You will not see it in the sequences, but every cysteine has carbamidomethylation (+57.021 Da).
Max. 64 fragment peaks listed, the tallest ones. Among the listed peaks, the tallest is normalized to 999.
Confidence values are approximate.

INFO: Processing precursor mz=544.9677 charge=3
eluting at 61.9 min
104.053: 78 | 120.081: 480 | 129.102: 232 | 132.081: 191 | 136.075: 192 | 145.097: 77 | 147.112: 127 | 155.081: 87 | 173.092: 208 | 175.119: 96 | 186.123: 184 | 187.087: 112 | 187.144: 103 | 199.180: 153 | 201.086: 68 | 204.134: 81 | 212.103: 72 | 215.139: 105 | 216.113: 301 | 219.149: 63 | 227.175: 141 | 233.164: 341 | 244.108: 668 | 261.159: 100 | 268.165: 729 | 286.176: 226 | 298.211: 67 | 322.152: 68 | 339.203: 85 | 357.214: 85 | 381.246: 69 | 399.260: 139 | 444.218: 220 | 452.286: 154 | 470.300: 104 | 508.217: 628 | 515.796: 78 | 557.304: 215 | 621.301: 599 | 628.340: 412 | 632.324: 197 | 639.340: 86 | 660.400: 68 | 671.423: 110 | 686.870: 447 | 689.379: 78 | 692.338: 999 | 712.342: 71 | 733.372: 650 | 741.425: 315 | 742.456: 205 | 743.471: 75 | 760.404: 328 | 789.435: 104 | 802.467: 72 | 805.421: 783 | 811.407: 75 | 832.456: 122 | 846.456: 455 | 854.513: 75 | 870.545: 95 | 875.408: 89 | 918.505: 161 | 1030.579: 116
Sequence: IFGGEVCKAGNIIVR
Probability: 99%
Mods: only the fixed ones | Elemental formula: C72H121N21O20S | Theoretical neutral mass: 1631.8817 Da | Intensity explained: 17% | Source protein: Large ribosomal subunit protein bL27 (rpmA, A0A3E4KZW0)
Ions assigned: 120.081 -> imm(F), 175.119 -> y1, 233.164 -> a2, 261.159 -> b2, 515.796 -> y9++, 671.423 -> y6, 686.870 -> y13++, 742.456 -> y7, 760.404 -> y14++, 870.545 -> y8, 1030.579 -> y9
Likely also present: ATILALGEM[+15.9949]R [z=2] - 173.092 -> b2, 286.176 -> b3, 322.152 -> y2, 399.260 -> b4, 470.300 -> b5, 508.217 -> y4, 621.301 -> y5, 692.338 -> y6, 805.421 -> y7, 918.505 -> y8

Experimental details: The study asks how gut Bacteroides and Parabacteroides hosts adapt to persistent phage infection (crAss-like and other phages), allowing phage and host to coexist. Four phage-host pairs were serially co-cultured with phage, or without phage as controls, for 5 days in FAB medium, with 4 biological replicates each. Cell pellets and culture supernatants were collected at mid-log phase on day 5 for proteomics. Proteins were subjected to digestion with trypsin. Spectra were recorded on Orbitrap Exploris 480 using HCD fragmentation.